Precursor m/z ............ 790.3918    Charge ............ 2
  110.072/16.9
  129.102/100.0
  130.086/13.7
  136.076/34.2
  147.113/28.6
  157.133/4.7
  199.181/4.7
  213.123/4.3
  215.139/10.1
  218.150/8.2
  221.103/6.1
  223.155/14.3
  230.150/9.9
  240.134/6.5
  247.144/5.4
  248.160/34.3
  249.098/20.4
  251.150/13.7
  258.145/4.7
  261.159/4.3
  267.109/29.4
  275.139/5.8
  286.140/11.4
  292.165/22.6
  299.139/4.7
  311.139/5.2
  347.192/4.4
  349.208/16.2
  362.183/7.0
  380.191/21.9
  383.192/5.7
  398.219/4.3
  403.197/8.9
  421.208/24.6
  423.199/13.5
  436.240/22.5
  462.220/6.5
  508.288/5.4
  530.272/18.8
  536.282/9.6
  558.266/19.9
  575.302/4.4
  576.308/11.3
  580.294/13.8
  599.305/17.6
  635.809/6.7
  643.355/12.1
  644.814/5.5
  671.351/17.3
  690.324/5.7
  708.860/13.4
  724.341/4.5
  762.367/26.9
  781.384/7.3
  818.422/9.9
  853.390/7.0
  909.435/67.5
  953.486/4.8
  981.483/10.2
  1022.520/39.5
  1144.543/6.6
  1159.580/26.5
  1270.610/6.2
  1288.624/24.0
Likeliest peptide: YKEHIFYYSTTK
Estimated confidence: 0.99
Formula: C76H106N16O21 | Calculated monoisotopic mass: 1578.7718 Da | Intensity explained: 86% | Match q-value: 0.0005 | Organism: Acetivibrio thermocellus | Order not shown by the fragments: none
Fragment matches:
110.072 → imm. H
129.102 → y1-H2O
130.086 → y1-NH3
136.076 → imm. Y
147.113 → y1
223.155 → internal HI-CO
230.150 → y2-H2O
240.134 → internal KE-H2O
248.160 → y2
249.098 → internal EH-H2O
251.150 → internal HI
258.145 → internal KE
261.159 → internal IF
267.109 → internal EH
275.139 → b2-NH3
292.165 → b2
311.139 → internal FY
349.208 → y3
362.183 → internal EHI-H2O
380.191 → internal EHI
398.219 → internal HIF
403.197 → b3-H2O
421.208 → b3
436.240 → y4
508.288 → internal KEHI
530.272 → a4
558.266 → b4
580.294 → y9(2+)
599.305 → y5
635.809 → y10-H2O(2+)
643.355 → a5
644.814 → y10(2+)
671.351 → b5
708.860 → y11(2+)
762.367 → y6
781.384 → prec-H2O(2+)
818.422 → b6
909.435 → y7
953.486 → a7
981.483 → b7
1022.520 → y8
1144.543 → b8
1159.580 → y9
1270.610 → y10-H2O
1288.624 → y10

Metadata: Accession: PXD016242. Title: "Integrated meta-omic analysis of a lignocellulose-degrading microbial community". Sample conditions: organism: SEM1b microbial consortium (Ruminiclostridium thermocellum, Coprothermobacter proteolyticus, Methanothermobacter thermautotrophicus and others); material: cells from culture; medium: spruce cellulose medium; time: 13 h. Enzyme: trypsin. Acquisition: HCD on Q Exactive.